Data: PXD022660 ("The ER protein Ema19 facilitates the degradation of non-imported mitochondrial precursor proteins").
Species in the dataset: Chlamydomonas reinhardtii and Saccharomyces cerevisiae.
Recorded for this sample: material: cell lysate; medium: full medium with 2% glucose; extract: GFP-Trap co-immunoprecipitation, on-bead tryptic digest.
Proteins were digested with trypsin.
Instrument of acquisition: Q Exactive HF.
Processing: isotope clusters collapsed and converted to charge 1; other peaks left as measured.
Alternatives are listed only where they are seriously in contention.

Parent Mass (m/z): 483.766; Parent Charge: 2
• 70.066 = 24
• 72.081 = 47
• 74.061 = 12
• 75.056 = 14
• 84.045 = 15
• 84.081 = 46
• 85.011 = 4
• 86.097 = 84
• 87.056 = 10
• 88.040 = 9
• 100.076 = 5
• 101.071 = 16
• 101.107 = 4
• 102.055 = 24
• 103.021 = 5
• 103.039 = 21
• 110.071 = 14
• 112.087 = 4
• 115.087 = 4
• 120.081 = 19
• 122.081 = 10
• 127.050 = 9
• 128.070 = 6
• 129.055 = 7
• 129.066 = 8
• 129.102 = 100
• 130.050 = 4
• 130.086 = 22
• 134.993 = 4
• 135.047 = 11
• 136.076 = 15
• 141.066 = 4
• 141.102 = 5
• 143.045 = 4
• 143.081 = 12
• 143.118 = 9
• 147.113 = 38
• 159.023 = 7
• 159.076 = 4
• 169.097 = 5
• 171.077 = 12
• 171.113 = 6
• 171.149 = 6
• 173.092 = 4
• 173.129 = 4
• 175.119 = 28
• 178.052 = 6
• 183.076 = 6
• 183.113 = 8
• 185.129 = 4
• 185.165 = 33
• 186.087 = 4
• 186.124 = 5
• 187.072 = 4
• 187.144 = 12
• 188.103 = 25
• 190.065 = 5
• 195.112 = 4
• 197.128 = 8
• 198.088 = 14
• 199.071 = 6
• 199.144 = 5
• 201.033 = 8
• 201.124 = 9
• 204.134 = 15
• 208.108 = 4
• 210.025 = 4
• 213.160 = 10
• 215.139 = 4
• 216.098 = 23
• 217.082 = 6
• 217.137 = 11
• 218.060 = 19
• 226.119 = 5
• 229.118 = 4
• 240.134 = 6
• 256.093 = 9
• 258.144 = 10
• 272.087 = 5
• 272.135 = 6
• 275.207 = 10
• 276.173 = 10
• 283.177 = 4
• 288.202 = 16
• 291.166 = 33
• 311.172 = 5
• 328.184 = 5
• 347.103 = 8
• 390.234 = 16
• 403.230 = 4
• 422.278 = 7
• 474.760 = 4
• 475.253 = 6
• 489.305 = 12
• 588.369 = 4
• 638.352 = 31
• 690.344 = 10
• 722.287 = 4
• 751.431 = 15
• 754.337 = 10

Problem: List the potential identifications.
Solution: NTISEFKK 95%

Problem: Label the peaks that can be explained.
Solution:
* 129.10 = y1-18
* 86.10 = immonium L/I
* 84.08 = immonium K-17
* 147.11 = y1
* 638.35 = y5
* 188.10 = a2
* 102.06 = immonium E
* 216.10 = b2
* 130.09 = y1-17
* 120.08 = immonium F
* 751.43 = y6
* 84.05 = immonium E-18
* 198.09 = b2-18
* 74.06 = immonium T
* 87.06 = a1
* 275.21 = y2
* 422.28 = y3
* 475.25 = precursor-17^2+
* 199.07 = b2-17
* 311.17 = b3-18
* 101.11 = immonium K
* 474.76 = precursor-18^2+

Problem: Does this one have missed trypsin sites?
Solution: 1, after K7.

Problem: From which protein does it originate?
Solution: Proteasome activator BLM10 (BLM10, P43583, Saccharomyces cerevisiae), residues 2105 to 2112.

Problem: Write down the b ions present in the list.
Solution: b2.